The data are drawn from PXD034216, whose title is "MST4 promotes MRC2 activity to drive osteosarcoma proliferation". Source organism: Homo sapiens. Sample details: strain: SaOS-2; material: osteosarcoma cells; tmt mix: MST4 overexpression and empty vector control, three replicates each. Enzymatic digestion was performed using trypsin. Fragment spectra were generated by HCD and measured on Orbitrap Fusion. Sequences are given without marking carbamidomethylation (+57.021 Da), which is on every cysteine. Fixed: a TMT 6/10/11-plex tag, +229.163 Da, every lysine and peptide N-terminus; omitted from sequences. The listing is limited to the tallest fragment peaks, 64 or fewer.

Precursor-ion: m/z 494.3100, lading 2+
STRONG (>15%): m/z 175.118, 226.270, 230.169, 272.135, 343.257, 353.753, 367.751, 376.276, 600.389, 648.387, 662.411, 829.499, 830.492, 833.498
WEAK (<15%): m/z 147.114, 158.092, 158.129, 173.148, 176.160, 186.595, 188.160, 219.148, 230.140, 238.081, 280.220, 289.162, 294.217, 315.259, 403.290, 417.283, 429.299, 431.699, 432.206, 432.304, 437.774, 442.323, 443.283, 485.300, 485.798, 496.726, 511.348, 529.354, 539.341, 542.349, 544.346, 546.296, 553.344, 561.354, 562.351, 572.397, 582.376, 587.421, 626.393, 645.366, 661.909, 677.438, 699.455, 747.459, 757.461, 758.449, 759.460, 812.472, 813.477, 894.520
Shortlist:
1. LVSAVNR	0.98
Chemical formula: C40[13C]4H79N12[15N]O12
Backbone bonds with an ion: 6 of 6
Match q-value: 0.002
Protein's organism: Homo sapiens
Neutral mass: 986.605 Da
Stretches of unproven order: none
Peak labels: 158.092: y1-NH3, 175.118: y1, 230.140: y4++, 230.169: intact tag, 272.135: y2-NH3, 289.162: y2, 315.259: a1, 343.257: b1, 442.323: b2, 485.300: precursor-H2O++, 485.798: precursor-NH3++, 511.348: b3-H2O, 529.354: b3, 546.296: y5, 572.397: a4, 582.376: b4-H2O, 600.389: b4, 645.366: y6, 699.455: b5